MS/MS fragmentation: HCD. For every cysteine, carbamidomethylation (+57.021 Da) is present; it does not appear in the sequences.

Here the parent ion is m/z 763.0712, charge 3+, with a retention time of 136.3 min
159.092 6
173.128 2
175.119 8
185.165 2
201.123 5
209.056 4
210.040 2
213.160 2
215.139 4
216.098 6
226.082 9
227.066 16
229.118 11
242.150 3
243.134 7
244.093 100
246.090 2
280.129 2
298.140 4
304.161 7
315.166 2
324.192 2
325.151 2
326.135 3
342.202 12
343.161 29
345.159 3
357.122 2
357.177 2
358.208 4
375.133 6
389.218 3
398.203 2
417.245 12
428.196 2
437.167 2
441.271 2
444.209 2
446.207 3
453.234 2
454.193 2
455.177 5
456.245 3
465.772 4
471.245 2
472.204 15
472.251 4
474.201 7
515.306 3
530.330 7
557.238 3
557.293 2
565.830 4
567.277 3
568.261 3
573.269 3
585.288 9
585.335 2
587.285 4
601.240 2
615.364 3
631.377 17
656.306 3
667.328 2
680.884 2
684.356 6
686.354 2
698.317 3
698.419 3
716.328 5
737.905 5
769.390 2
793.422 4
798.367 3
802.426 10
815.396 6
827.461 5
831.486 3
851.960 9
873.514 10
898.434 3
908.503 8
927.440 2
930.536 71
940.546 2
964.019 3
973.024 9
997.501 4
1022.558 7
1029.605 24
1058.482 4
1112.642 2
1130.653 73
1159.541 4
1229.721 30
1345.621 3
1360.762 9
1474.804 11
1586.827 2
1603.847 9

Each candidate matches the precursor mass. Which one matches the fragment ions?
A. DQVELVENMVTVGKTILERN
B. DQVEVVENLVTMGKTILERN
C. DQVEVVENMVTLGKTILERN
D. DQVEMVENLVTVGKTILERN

A
The matched b and y ions number 26 for A, 9 for B, 9 for C and 16 for D.

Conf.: 99%
Labelled peaks:
* 173.128 = internal VT-CO
* 185.165 = internal LV-CO
* 201.123 = internal VT
* 213.160 = internal LV
* 215.139 = internal TI
* 216.098 = a2
* 226.082 = b2-H2O
* 227.066 = b2-NH3
* 229.118 = internal VE
* 243.134 = internal EL
* 244.093 = b2
* 246.090 = internal NM
* 315.166 = a3
* 324.192 = internal VEL-H2O
* 325.151 = b3-H2O
* 326.135 = b3-NH3
* 342.202 = internal VEL
* 343.161 = b3
* 345.159 = internal NMV
* 357.122 = internal ENM-H2O
* 357.177 = internal QVE
* 375.133 = internal ENM
* 441.271 = internal VELV
* 444.209 = a4
* 446.207 = internal NMVT
* 454.193 = b4-H2O
* 455.177 = b4-NH3
* 456.245 = internal LVEN
* 465.772 = y8^2
* 471.245 = internal ELVE
* 472.204 = b4
* 474.201 = internal VENM
* 515.306 = y9^2
* 557.293 = a5
* 565.830 = y10^2
* 567.277 = b5-H2O
* 568.261 = b5-NH3
* 585.288 = b5
* 615.364 = y11^2
* 667.328 = b6-NH3
* 680.884 = y12^2
* 684.356 = b6
* 737.905 = y13^2
* 793.422 = y14-H2O^2
* 802.426 = y14^2
* 851.960 = y15^2
* 873.514 = y7
* 908.503 = y16^2
* 927.440 = b8
* 930.536 = y8
* 964.019 = y17-H2O^2
* 973.024 = y17^2
* 1022.558 = y18^2
* 1029.605 = y9
* 1058.482 = b9
* 1112.642 = y10-H2O
* 1130.653 = y10
* 1229.721 = y11
* 1360.762 = y12
* 1474.804 = y13
* 1586.827 = y14-NH3
* 1603.847 = y14